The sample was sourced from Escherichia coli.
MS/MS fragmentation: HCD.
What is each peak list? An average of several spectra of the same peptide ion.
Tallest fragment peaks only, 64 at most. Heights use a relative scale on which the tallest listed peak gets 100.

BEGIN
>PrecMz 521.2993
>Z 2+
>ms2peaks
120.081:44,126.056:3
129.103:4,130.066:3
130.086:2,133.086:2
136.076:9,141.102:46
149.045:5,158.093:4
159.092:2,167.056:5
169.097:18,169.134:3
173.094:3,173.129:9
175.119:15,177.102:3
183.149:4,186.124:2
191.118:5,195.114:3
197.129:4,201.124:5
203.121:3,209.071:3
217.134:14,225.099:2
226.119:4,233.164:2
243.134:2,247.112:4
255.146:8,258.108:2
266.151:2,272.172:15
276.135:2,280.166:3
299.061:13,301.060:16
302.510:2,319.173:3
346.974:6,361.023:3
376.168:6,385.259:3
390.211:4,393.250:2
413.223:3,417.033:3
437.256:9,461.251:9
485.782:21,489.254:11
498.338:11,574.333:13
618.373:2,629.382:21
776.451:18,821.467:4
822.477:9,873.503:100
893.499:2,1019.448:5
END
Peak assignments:
  120.08 F immonium
  141.10 a2
  158.09 y1-NH3
  169.10 b2
  175.12 y1
  195.11 internal PP
  255.15 y2-NH3
  266.15 b3
  272.17 y2
  376.17 internal PFM
  385.26 y3
  413.22 b4
  437.26 y7^2
  485.78 y8^2
  489.25 internal PFML
  498.34 y4
  629.38 y5
  776.45 y6
  873.50 y7
Potential peptides:
1) APPFMLIPR - 99%
Mods: none; Bonds covered: 8 of 8